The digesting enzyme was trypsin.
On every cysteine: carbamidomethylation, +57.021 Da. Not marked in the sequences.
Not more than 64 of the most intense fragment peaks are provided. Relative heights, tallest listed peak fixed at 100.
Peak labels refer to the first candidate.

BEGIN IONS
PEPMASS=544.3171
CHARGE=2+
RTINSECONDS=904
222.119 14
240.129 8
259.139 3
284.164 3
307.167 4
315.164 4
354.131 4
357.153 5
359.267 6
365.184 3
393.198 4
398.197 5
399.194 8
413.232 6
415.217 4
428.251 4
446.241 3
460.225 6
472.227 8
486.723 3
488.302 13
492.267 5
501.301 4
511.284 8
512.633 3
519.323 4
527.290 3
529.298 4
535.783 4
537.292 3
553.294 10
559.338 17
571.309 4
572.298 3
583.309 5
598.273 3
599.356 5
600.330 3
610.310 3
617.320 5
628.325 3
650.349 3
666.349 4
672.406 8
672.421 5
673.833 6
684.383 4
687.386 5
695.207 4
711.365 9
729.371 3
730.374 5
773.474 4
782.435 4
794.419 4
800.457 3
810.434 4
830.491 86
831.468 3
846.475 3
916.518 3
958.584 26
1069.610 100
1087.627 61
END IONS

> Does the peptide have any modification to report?
The answer is no.

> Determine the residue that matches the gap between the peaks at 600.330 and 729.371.
The gap comes to 129.041. The residue that fits is glutamate (E), residue mass 129.043.

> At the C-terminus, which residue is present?
Residue: lysine (K).

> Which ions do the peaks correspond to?
  359.267 y(3)+ +VIK
  488.302 y(4)+ +E
  559.338 y(5)+ +A
  672.421 y(6)+ +L
  773.474 y(7)+ +T
  830.491 y(8)+ +G
  958.584 y(9)+ +K
  315.164 b(3)+ +EKG
  529.298 b(5)+ +TL
  600.330 b(6)+ +A
  729.371 b(7)+ +E
  365.184 b(7)++
  240.129 b(2)-H2O+
  398.197 b(4)-H2O+
  511.284 b(5)-H2O+
  583.309 b(6)-NH3+
  711.365 b(7)-H2O+
  810.434 b(8)-H2O+
  501.301 a(5)+
  1087.627 prec+
  415.217 internal TLAE

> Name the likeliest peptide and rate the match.
EKGTLAEVIK (99%)

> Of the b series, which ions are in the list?
b3, b5, b6 and b7.

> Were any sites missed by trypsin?
1 left uncut: after K2.